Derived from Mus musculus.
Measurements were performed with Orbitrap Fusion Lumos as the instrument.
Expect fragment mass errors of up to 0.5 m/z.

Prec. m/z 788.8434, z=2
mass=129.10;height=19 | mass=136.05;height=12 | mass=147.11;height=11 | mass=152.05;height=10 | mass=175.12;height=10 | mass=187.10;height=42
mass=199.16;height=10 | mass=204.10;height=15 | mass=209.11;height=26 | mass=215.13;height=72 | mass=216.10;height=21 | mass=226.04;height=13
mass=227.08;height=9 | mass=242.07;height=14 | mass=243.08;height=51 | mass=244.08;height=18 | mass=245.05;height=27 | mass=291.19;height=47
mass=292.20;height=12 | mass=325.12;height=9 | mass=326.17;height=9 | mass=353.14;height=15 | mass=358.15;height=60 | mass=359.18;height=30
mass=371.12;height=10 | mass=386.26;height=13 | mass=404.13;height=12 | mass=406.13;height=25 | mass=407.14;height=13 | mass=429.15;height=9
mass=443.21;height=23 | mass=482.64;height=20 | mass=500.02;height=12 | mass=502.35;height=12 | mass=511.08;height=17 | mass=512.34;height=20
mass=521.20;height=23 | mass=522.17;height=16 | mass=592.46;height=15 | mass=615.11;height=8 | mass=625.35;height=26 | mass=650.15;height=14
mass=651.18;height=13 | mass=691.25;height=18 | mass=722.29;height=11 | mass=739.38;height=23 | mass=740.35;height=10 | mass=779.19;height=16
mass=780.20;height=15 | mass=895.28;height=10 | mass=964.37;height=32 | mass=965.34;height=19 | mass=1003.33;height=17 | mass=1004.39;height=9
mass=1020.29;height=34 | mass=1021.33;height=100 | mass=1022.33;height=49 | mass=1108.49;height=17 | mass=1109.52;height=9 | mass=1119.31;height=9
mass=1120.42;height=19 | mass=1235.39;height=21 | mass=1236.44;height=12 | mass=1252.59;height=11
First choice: EPGSSGPQNLS(+79.97)GPGGR 99%
Formula: C60H98N21O27P | Theoretical neutral mass: 1575.6679 Da | Mass error: +2.8 ppm | Intensity explained: 37% | Bonds covered: 5 of 15 | Protein: Nonsense-mediated mRNA decay factor SMG9 (Smg9, Q9DB90) | Protein positions: 22-37 | Protein's organism: Mus musculus | Order taken from the database: E1-S4, G6-S11, P13-G15
What each peak is: 1021.33 y11-H3PO4, 215.13 y2-NH3, 1022.33 y11-H3PO4 iso1, 964.37 y10-H3PO4, 625.35 y7-H3PO4, 209.11 b2-H2O, 739.38 y8-H3PO4, 443.21 y5, 512.34 y6-H3PO4, 1108.49 y12-H3PO4, 353.14 b4-H2O, 386.26 y4, 722.29 b8-H2O, 1252.59 y14-H3PO4, 371.12 b4, 199.16 a2, 175.12 y1, 1109.52 y12-H3PO4 iso1, 1119.31 y11